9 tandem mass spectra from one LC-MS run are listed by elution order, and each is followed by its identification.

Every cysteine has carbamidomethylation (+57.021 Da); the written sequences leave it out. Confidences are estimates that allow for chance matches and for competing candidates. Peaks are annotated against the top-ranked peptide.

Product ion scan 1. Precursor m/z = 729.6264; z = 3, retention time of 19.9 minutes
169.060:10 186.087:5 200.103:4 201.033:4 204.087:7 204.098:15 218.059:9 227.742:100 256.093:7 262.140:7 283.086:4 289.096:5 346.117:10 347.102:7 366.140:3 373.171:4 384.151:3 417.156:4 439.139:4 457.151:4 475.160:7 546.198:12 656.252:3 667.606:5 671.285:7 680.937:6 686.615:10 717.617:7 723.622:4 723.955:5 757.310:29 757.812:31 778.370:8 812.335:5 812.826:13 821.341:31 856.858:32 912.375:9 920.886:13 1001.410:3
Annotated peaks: b2-H2O+ 169.060, QG internal 186.087, QA internal 200.103, GC internal 218.059, y2+ 262.140, CQ internal 289.096, GCQ internal 346.117, b3+ 347.102, y3-NH3+ 373.171, GCQA internal 417.156, b4-H2O+ 457.151, b4+ 475.160, b5+ 546.198, b6-H2O+ 656.252, y17+++ 667.606, y11++ 671.285, y18+++ 686.615, precursor-H2O+++ 723.622, precursor-NH3+++ 723.955, y13++ 757.310, y13++ isotope 757.812, y7+ 778.370, y14-H2O++ 812.335, y14-NH3++ 812.826, y14++ 821.341, y15++ 856.858, y16-NH3++ 912.375, y16++ 920.886
Best hit: [Acetyl]-SGCQAQGDCCSRPYGAQDK
Probability: 90%
Runners-up: nothing close
Formula: C84H131N29O34S3
Theoretical neutral mass: 2185.8575 Da
Bond coverage: 9 of 18
Order taken from the database: G7-D8, C9-R12, P13-Q17, D18-K19

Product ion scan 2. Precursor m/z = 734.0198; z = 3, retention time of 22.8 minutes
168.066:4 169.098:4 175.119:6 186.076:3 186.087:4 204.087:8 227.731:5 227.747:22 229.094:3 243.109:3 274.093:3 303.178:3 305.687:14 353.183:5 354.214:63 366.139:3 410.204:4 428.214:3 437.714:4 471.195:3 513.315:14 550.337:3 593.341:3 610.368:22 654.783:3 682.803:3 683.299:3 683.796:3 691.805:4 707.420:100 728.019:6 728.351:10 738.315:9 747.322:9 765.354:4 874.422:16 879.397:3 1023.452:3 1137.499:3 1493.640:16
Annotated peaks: b2+ 169.098, y1+ 175.119, GQ internal 186.087, GGGG internal 229.094, GGQ internal 243.109, y2+ 303.178, y5++ 305.687, b4+ 353.183, y6++ 354.214, b5+ 410.204, y4+ 513.315, y5-NH3+ 593.341, y5+ 610.368, y6+ 707.420, precursor-H2O+++ 728.019, precursor-NH3+++ 728.351, b10+ 765.354, b12+ 879.397, b14+ 1023.452, b16+ 1137.499, b21+ 1493.640
Best hit: PAPSGPGGGSGGGSGGGGGGQPPPLQR
Probability: 90%
Runners-up: nothing close
Formula: C90H142N32O33
Theoretical neutral mass: 2199.0417 Da
Bond coverage: 12 of 26
Order taken from the database: P1-A2, P3-S4, P6-S10, G13-S14, G17-Q21, P24-L25

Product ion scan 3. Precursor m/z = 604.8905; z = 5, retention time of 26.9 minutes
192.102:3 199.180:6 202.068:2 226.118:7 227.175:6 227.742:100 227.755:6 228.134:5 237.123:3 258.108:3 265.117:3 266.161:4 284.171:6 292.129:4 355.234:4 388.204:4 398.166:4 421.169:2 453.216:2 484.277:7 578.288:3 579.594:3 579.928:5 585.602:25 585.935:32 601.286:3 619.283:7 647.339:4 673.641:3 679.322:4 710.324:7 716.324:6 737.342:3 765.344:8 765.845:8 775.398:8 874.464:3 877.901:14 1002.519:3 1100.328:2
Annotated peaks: a2+ 199.180, b2+ 227.175, y2-H2O+ 266.161, y2+ 284.171, b3+ 355.234, PQGD internal 398.166, QEY internal 421.169, y12+++ 453.216, b4+ 484.277, y10++ 578.288, y16+++ 585.602, y16+++ isotope 585.935, precursor-H2O^5 601.286, y17+++ 619.283, b5+ 647.339, y18+++ 673.641, y12++ 679.322, y19+++ 716.324, y14++ 765.344, y14++ isotope 765.845, b6+ 775.398, b7+ 874.464, y16++ 877.901, b8+ 1002.519
Best hit: ILQEYQVQYTPQGDSDDGKENQTVHK
Probability: 99%
Runners-up: nothing close
Formula: C129H198N36O48
Theoretical neutral mass: 3019.4159 Da
Bond coverage: 13 of 25
Order taken from the database: P11-Q12, G13-D14, S15-D16, D17-V24, H25-K26

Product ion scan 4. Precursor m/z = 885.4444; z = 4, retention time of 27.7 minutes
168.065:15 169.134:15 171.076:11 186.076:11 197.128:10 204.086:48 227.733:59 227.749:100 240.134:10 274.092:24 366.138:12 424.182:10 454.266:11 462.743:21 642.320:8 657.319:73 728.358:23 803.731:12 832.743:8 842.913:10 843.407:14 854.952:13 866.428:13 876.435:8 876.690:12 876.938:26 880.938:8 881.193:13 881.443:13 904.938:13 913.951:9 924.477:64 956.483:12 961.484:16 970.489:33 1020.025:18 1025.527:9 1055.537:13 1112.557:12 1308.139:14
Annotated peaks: PV-CO internal 169.134, PV internal 197.128, b2-H2O+ 240.134, PGGPD internal 424.182, b4+ 454.266, y10++ 462.743, y7+ 657.319, y8+ 728.358, precursor-H2O++++ 880.938, precursor-NH3++++ 881.193, precursor-NH3++++ isotope 881.443, b18-H2O++ 904.938, b18++ 913.951, y10+ 924.477, b29+++ 961.484, b19++ 970.489, b20++ 1020.025, y11+ 1025.527, b21++ 1055.537, y12+ 1112.557, b26++ 1308.139
Best hit: KEPVPAQTTDSRPSSSASLVASTESTPVAPGGPDSK
Probability: 90%
Runners-up: nothing close
Formula: C148H244N42O58
Theoretical neutral mass: 3537.7435 Da
Bond coverage: 10 of 35
Order taken from the database: K1-V4, P5-S18, S22-E24, P27-V28, P30-K36

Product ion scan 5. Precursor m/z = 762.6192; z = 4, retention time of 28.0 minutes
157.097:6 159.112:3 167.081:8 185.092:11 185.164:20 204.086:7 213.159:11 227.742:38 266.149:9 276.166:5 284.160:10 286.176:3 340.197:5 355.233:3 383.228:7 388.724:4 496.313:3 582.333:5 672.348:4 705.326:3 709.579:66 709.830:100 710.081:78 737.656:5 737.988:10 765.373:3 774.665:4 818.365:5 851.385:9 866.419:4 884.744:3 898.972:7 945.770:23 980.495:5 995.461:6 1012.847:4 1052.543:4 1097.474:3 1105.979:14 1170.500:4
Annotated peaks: a2+ 185.164, b2+ 213.159, PSV-H2O internal 266.149, y2+ 276.166, PSV internal 284.160, SVV internal 286.176, PSVV internal 383.228, b5+ 496.313, y26++++ 709.579, y26++++ isotope 709.830, y26++++ 2nd isotope 710.081, y20+++ 737.656, y20+++ isotope 737.988, y7+ 765.373, y22+++ 818.365, y23+++ 851.385, y8+ 866.419, y26+++ 945.770, y9+ 995.461, y20-NH3++ 1097.474, y20++ 1105.979, y21++ 1170.500
Best hit: VIPSVVIEPASNHEGEEHQETTTGTETR
Probability: 90%
Runners-up: nothing close
Formula: C127H203N37O50
Theoretical neutral mass: 3046.4480 Da
Bond coverage: 9 of 27
Order taken from the database: V1-I2, P3-V5, P9-Q19, T22-E26, T27-R28

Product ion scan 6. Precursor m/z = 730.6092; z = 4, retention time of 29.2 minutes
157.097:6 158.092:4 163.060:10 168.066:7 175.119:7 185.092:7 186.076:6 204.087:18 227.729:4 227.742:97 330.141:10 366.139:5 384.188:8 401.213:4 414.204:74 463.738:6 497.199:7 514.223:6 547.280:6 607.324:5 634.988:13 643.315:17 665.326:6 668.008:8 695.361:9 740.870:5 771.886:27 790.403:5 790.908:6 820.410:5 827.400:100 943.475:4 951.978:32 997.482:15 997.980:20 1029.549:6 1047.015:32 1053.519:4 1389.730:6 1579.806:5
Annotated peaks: PS-CO internal 157.097, y1-NH3+ 158.092, y1+ 175.119, PS internal 185.092, b4+ 330.141, y3-NH3+ 384.188, y3+ 401.213, y9++ 414.204, y10++ 463.738, b6-NH3+ 497.199, b6+ 514.223, y7+ 643.315, b17++ 771.886, b18++ 820.410, y9+ 827.400, b21++ 997.482, b21++ isotope 997.980, b22++ 1047.015
Best hit: ASGNPSPPALGEGPRPGPPPCVPSGGGAPER
Probability: 90%
Runners-up: nothing close
Formula: C124H195N39O41S
Theoretical neutral mass: 2918.4093 Da
Bond coverage: 9 of 30
Order taken from the database: A1-N4, P5-S6, P7-G17, P19-C21, P23-S24, G25-A28, P29-E30

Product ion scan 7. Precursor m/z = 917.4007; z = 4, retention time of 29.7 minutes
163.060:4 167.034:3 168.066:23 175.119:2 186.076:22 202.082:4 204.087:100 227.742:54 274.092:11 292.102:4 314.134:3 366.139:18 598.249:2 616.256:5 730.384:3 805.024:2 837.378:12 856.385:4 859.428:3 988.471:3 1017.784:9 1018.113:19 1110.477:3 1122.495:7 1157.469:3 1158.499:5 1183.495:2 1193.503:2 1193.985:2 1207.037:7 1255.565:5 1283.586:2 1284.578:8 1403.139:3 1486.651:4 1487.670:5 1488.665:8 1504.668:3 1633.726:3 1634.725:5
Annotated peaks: y1+ 175.119, b2+ 202.082, b6-H2O+ 598.249, b6+ 616.256, y7+ 730.384, y22+++ 805.024, y23+++ 837.378, y24+++ 856.385, y8+ 859.428, y9+ 988.471, y29+++ 1017.784, y29+++ isotope 1018.113, b12+ 1157.469, y21++ 1158.499, y22++ 1207.037, y23++ 1255.565
Best hit: NSTPSEPDSGQGPPPEEEEGEEEAAKEEAEAQGVR
Probability: 90%
Runners-up: nothing close
Formula: C148H228N42O67
Theoretical neutral mass: 3665.5725 Da
Bond coverage: 10 of 34
Order taken from the database: N1-S2, T3-E6, P7-Q11, P15-K26, A29-V34

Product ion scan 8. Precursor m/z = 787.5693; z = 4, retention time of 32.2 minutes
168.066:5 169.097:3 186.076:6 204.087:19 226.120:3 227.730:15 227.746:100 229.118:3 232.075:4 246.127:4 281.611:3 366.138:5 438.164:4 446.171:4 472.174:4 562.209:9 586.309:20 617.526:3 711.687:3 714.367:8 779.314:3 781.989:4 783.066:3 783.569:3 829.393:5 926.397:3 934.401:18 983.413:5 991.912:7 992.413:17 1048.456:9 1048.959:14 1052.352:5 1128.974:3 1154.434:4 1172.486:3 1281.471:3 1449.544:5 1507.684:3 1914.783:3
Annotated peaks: b2+ 232.075, CGLD internal 446.171, b5+ 562.209, y4+ 586.309, y5+ 714.367, precursor-H2O++++ 783.066, y6+ 829.393, y15++ 934.401, y16++ 991.912, y16++ isotope 992.413, y17++ 1048.456, y17++ isotope 1048.959, b9+ 1052.352, b22++ 1281.471
Best hit: CACGLDQSCIDPALHCNCDADQPQWR
Probability: 90%
Runners-up: nothing close
Formula: C125H191N41O45S5
Theoretical neutral mass: 3146.2521 Da
Bond coverage: 8 of 25
Order taken from the database: C1-A2, C3-L5, D6-C9, P12-A20, P23-R26

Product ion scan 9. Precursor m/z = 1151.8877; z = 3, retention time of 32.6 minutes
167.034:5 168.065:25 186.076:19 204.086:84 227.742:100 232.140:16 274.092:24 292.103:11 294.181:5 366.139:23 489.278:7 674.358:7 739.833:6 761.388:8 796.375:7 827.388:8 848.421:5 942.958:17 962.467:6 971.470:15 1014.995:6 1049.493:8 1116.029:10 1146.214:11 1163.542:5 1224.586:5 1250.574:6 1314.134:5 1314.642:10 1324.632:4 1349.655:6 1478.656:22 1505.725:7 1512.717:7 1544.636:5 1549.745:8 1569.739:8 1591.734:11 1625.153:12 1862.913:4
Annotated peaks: y2+ 232.140, PPV internal 294.181, y5+ 489.278, y8+ 674.358, y17++ 739.833, y9+ 761.388, y18++ 796.375, b9+ 827.388, y10+ 848.421, y21++ 942.958, y11+ 962.467, y22++ 971.470, y23++ 1014.995, y12+ 1049.493, y25++ 1116.029, precursor-NH3+++ 1146.214, y13+ 1163.542, y14+ 1250.574, y29++ 1314.134, y29++ isotope 1314.642, b14+ 1324.632, y30++ 1349.655, y17+ 1478.656, y33++ 1505.725, b16+ 1512.717, b17+ 1569.739, y18+ 1591.734, b20+ 1862.913
Best hit: GAVESPSQAGPLETTSGPPVLGGNSNSNSSGGAGTVGR
Probability: 99%
Runners-up: nothing close
Formula: C140H229N45O57
Theoretical neutral mass: 3452.6404 Da
Bond coverage: 19 of 37
Order taken from the database: G1-S5, P6-Q8, G10-E13, P18-V20, G22-N24, G31-A33, G34-V36, G37-R38

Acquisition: For digestion, trypsin was used. Peptide fragmentation: HCD.